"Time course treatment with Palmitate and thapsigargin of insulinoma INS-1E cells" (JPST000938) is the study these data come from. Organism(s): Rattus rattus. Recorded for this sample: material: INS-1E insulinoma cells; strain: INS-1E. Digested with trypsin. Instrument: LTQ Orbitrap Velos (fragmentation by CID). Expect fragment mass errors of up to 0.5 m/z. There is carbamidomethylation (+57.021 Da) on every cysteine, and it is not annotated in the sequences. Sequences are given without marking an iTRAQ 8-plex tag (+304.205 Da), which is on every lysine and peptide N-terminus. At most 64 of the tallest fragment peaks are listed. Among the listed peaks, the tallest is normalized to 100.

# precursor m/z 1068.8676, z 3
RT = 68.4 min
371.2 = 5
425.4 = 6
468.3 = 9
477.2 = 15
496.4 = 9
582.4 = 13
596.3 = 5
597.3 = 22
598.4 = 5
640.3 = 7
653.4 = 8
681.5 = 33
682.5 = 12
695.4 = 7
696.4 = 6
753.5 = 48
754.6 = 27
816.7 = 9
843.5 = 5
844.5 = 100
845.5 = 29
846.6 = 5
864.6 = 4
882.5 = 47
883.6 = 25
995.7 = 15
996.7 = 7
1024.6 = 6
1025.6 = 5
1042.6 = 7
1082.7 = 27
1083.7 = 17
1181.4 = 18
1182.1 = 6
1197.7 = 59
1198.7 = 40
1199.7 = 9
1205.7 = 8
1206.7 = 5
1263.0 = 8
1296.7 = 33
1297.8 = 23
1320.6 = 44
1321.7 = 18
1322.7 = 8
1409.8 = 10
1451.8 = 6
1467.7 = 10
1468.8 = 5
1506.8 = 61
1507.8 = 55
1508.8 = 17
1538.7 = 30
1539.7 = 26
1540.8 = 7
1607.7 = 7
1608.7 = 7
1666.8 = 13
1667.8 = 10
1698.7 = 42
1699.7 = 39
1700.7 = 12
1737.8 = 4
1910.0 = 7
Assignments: 496.4 y4, 597.3 y5 +T, 753.5 y7 +GV, 882.5 y8 +E, 995.7 y9 +I, 1082.7 y10 +S, 1197.7 y11 +D, 1296.7 y12 +V, 1409.8 y13 +I, 1506.8 y14 +P, 1666.8 y15 +C, 1737.8 y16 +A, 1181.4 y21^2, 1263.0 y22^2 +Y, 468.3 b1 +Y, 582.4 b2 +N, 681.5 b3 +V, 844.5 b4 +Y, 1042.6 b6 +PT, 1205.7 b7 +Y, 1320.6 b8 +D, 1467.7 b9 +F, 1538.7 b10 +A, 1698.7 b11 +C, 864.6 y8-H2O, 1024.6 b6-H2O, 653.4 a3, 598.4 y5 isotope, 682.5 b3 isotope, 754.6 y7 isotope, 845.5 b4 isotope, 883.6 y8 isotope, 996.7 y9 isotope, 1083.7 y10 isotope, 1198.7 y11 isotope, 1206.7 b7 isotope, 1297.8 y12 isotope, 1321.7 b8 isotope, 1468.8 b9 isotope, 1507.8 y14 isotope, 1539.7 b10 isotope, 1667.8 y15 isotope, 1699.7 b11 isotope
Candidates:
1. YNVYPTYDFACPIVDSIEGVTHALR: 0.99
Formula: C139[13C]7H218N35[15N]O43S; Theoretical neutral mass: 3203.5904 Da; Error: -3.0 ppm; Matched intensity: 87%; Cleavages seen: 19 of 24; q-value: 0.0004; Precursor neutral mass: 3203.581 Da; Stretches of unproven order: P5-T6, G19-V20, H22-R25